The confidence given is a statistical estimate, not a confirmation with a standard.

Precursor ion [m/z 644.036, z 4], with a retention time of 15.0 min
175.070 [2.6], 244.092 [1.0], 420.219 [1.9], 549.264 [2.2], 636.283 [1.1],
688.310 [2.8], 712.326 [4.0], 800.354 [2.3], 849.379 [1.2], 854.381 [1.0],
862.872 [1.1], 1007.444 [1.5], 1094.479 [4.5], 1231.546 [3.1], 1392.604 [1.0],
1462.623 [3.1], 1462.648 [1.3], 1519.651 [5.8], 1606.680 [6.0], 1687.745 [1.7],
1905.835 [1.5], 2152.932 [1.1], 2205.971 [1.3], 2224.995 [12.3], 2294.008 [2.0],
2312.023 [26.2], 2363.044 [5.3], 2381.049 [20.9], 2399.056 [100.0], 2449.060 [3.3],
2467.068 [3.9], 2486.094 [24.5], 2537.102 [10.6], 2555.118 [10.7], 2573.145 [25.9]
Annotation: y4 (420.219), y5 +E (549.264), y6 +Y (712.326), y7 +H (849.379), y9 +SA (1007.444), y10 +S (1094.479), y11 +H (1231.546), y13++ +GS (688.310), y14 +S (1462.623), y15 +G (1519.651), y16 +S (1606.680), y17++ +T (854.381), y19 +PT (1905.835), y21 +YR (2224.995), y24 +SSS (2486.094), b2 +SS (175.070), b18++ (862.872), b23 (2312.023), b24 +S (2399.056), b24+++ (800.354), b3-H2O (244.092), b23-H2O (2294.008), b24-H2O (2381.049)
Match: SSSSYRPTTSGSGSHSSAHYETGSR
Match probability: 0.99
Modifications: none; Molecular formula: C103H157N35O43; Matched intensity: 77%; Backbone bonds with an ion: 18 of 24; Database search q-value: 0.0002; Protein match: QKR58E-1 (qkr58E-1, O44435); Position in protein: 356-380; Species: Drosophila melanogaster; Observed mass: 2572.115 Da; Order not shown by the fragments: Y5-R6, P7-T8, G13-S14, S17-A18, T22-G23

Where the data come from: Species sampled: Drosophila melanogaster. The protease used was trypsin. Mass spectrometer: Orbitrap Fusion Lumos.